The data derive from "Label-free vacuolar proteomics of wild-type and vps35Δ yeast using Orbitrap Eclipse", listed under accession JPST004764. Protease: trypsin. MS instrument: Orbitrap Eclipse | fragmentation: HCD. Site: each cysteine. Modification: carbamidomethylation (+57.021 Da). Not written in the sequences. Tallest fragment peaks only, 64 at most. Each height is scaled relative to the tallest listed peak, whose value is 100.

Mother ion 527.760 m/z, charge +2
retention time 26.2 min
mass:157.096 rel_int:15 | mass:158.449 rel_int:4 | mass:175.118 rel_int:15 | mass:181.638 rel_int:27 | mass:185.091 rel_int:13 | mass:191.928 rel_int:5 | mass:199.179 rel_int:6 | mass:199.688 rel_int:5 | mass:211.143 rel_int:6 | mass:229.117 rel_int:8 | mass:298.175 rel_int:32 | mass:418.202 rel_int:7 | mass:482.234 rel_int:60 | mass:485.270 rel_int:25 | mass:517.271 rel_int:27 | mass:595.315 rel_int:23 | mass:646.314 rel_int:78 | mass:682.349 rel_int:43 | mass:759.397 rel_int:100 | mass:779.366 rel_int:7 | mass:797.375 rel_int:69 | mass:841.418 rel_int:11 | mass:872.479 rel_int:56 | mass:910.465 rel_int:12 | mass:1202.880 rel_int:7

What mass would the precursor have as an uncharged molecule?
The calculation (m/z − 1.00728) × 2 returns 1053.505 Da.

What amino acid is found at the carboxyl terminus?
Arginine (R).

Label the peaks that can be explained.
175.118 (y1), 482.234 (y4), 595.315 (y5), 682.349 (y6), 779.366 (y7-H2O), 797.375 (y7), 910.465 (y8)

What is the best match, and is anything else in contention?
GSLDSIGSYR, probability 0.99

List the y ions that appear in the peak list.
y1, y4, y5, y6, y7 and y8.